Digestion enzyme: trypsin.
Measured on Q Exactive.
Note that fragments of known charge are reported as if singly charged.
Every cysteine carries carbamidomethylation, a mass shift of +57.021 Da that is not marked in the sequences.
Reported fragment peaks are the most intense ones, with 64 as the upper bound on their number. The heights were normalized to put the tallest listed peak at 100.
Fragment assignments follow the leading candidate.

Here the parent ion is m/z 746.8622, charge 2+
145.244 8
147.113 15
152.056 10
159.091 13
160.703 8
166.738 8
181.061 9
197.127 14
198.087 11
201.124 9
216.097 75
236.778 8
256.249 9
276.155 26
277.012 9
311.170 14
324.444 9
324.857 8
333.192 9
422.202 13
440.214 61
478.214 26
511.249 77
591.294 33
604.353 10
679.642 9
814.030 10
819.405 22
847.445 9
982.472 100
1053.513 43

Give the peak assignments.
147.113 y1, 276.155 y2, 478.214 y4, 591.294 y5, 819.405 y7, 982.472 y8, 1053.513 y9, 440.214 b4, 511.249 b5, 422.202 b4-H2O, 197.127 a2, 198.087 internal SQ-H2O, 201.124 internal IS, 216.097 internal SQ

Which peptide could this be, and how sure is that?
[Gln->pyro-Glu]-QISQAYEVLSDEK - very high, 99%